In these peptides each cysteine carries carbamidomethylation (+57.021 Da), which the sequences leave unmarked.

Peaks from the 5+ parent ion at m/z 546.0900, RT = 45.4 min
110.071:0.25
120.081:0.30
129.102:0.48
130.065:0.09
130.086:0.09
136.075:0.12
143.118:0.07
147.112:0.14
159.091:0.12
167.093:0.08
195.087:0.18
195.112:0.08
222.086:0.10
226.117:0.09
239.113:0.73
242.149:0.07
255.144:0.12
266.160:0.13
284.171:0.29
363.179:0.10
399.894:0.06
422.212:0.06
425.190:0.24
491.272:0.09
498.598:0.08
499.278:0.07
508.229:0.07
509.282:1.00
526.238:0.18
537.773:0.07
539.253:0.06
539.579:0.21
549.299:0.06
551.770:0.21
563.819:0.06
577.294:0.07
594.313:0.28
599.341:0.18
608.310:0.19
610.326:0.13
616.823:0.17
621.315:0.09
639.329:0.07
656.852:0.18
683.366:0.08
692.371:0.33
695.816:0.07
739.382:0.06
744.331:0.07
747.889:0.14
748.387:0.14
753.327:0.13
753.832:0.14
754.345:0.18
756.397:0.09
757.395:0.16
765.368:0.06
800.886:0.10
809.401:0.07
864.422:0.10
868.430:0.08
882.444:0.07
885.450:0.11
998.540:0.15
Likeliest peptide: THWTLDKYGIQADAKLQFTPQHK
Assignment confidence: fairly high, 90%
Calculated mass: 2725.3976 Da
Error: +5.9 ppm
Intensity explained: 78%
Bonds covered: 19 of 22
Protein match: Fermitin family homolog 2 (FERMT2, Q96AC1)
Protein positions: 75-97
Taxon: Homo sapiens
Measured neutral mass: 2725.414 Da
Order taken from the database: T1-H2, Y8-G9, P20-Q21
Identified fragments:
110.071:0.25 Imm-H
120.081:0.30 Imm-F
129.102:0.48 y1-H2O
130.065:0.09 ?
130.086:0.09 y1-NH3
136.075:0.12 Imm-Y
143.118:0.07 ?
147.112:0.14 y1
159.091:0.12 Imm-W
167.093:0.08 ?
195.087:0.18 ?
195.112:0.08 ?
222.086:0.10 ?
226.117:0.09 internal PQ
239.113:0.73 b2
242.149:0.07 internal IQ
255.144:0.12 y4++
266.160:0.13 y2-H2O
284.171:0.29 y2
363.179:0.10 internal PQH
399.894:0.06 y10+++
422.212:0.06 ?
425.190:0.24 b3
491.272:0.09 y4-H2O
498.598:0.08 ?
499.278:0.07 ?
508.229:0.07 b4-H2O
509.282:1.00 y4
526.238:0.18 b4
537.773:0.07 ?
539.253:0.06 ?
539.579:0.21 ?
549.299:0.06 ?
551.770:0.21 b9++
563.819:0.06 y9++
577.294:0.07 ?
594.313:0.28 ?
599.341:0.18 y10++
608.310:0.19 b10++
610.326:0.13 y5
616.823:0.17 ?
621.315:0.09 b5-H2O
639.329:0.07 b5
656.852:0.18 y11++
683.366:0.08 y12-H2O++
692.371:0.33 y12++
695.816:0.07 ?
739.382:0.06 y6-H2O
744.331:0.07 ?
747.889:0.14 y13-NH3++
748.387:0.14 y13-NH3++ 13C
753.327:0.13 ?
753.832:0.14 ?
754.345:0.18 b6
756.397:0.09 y13++
757.395:0.16 y6
765.368:0.06 b13++
800.886:0.10 b14++
809.401:0.07 ?
864.422:0.10 b7-H2O
868.430:0.08 y7-NH3
882.444:0.07 b7
885.450:0.11 y7
998.540:0.15 y8

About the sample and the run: Origin (species): Homo sapiens. Digest: trypsin. Fragmented by HCD.